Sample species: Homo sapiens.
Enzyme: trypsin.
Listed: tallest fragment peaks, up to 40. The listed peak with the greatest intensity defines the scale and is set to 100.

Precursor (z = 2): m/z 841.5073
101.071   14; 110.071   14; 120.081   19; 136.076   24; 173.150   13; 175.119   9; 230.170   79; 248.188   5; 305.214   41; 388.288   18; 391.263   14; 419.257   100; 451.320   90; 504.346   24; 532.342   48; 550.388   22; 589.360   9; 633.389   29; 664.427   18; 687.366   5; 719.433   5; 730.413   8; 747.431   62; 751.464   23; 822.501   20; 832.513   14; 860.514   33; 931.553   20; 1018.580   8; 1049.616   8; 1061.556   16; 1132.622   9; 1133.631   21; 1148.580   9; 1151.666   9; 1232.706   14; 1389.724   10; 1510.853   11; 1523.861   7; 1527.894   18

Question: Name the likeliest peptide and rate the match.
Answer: [TMTpro]-NLTNLASNVK[TMTpro] (confidence 0.99)

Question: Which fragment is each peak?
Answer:
305.214 whole tag
391.263 a1
419.257 b1
451.320 y1
504.346 a2
532.342 b2
550.388 y2
633.389 b3
664.427 y3
719.433 a4
747.431 b4
751.464 y4
822.501 y5
860.514 b5
931.553 b6
1018.580 b7
1132.622 b8

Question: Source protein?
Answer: Zinc finger and BTB domain-containing protein 10 (ZBTB10, Q96DT7), residues 506 to 515.

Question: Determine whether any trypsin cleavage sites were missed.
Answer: It has none.

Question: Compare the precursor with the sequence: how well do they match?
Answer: theoretical_mz=841.5083; error=-1.1 ppm.

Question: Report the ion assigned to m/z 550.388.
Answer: The signal at m/z 550.388 corresponds to y2, namely the last 2 residues (VK), charge 1+.